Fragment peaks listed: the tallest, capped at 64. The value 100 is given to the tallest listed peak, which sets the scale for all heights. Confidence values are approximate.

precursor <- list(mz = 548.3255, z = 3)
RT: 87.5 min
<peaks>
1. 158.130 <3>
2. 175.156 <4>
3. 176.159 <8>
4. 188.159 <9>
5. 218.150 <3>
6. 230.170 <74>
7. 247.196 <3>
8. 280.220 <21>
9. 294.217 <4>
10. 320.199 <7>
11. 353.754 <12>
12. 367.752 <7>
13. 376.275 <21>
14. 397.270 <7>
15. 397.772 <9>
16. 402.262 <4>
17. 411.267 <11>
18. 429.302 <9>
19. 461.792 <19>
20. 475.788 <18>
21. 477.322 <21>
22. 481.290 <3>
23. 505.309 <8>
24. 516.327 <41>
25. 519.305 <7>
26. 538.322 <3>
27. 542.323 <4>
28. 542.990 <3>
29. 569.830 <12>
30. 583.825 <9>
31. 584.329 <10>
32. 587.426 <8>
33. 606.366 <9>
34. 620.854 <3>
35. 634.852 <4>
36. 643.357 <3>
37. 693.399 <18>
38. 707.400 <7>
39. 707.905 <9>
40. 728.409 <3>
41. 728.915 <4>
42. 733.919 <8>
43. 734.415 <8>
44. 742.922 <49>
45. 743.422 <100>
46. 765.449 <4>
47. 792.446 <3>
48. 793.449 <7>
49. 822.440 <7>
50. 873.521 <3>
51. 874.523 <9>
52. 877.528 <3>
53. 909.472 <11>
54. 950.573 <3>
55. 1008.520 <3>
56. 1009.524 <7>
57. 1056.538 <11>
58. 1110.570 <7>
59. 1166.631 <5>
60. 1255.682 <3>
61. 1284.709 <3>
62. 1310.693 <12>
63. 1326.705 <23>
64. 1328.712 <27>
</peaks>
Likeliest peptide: [TMT6plex]-K[TMT6plex]FSESETK[TMT6plex]
Probability correct: 99%
Mods: a TMT 6/10/11-plex tag on the N-terminus, a TMT 6/10/11-plex tag on K1 and a TMT 6/10/11-plex tag on K8 | Elemental formula: C65[13C]12H126N13[15N]3O22 | Precursor error: +0.0 ppm | Share of listed intensity explained: 34% | Bonds covered: 7 of 7 | Protein's organism: Homo sapiens | Precursor neutral mass: 1641.955 Da | Stretches of unproven order: none
Ions assigned: 230.170 is intact tag | 477.322 is y2 | 376.275 is y1 | 693.399 is y4 | 475.788 is b4^2+ | 411.267 is b3^2+ | 1056.538 is y7 | 909.472 is y6 | 584.329 is b6^2+ isotope | 583.825 is b6^2+ | 606.366 is y3 | 587.426 is b1 | 822.440 is y5 | 519.305 is b5^2+ | 367.752 is b2^2+ | 294.217 is b1^2+ | 402.262 is b3-H2O^2+ | 542.323 is precursor-H2O^3+ | 950.573 is b4

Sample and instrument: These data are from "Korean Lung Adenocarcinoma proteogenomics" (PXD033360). In terms of species, the sample is from Homo sapiens. Recorded for this sample: material: lung tissue; clinical group: never-smoker lung adenocarcinoma without EGFR or ALK alteration; extract: tryptic peptides, high-pH reversed-phase fraction, global proteome; fraction: 6. Protease for the digest: trypsin. Acquisition: HCD on Q Exactive.